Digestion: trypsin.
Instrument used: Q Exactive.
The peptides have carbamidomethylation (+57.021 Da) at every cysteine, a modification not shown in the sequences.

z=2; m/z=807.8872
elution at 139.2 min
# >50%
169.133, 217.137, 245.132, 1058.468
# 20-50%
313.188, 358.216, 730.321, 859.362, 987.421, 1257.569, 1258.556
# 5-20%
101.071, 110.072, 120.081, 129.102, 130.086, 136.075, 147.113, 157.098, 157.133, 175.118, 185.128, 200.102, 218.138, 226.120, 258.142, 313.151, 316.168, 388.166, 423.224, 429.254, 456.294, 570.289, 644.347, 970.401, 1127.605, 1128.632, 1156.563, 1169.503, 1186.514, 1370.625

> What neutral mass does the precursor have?
Using (m/z − 1.00728) × 2, the mass is 1613.760 Da.

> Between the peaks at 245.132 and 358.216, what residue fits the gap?
The separation is 113.084, consistent with leucine or isoleucine (L/I) at residue mass 113.084.

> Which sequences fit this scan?
LMLAQAQECFFEK
Est. probability: 99%
Not ruled out: none close

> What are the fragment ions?
Imm-Q 101.071
Imm-F 120.081
y1-H2O 129.102
y1-NH3 130.086
y1 147.113
int(LA-CO) 157.133
int(LA) 185.128
int(AQ) 200.102
a2 217.137
a2 isotope 218.138
b2 245.132
y2-H2O 258.142
int(LAQ) 313.188
int(MLA) 316.168
b3 358.216
y3 423.224
b4 429.254
y4 570.289
y5 730.321
y6 859.362
y7-NH3 970.401
y7 987.421
y8 1058.468
y9-NH3 1169.503
y9 1186.514
y10 1257.569
y11 1370.625

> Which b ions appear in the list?
b2, b3 and b4.

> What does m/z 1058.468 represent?
The annotation at m/z 1058.468 is y8, which stands for the last 8 residues (AQECFFEK), charge 1+.

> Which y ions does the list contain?
y1, y3, y4, y5, y6, y7, y8, y9, y10 and y11.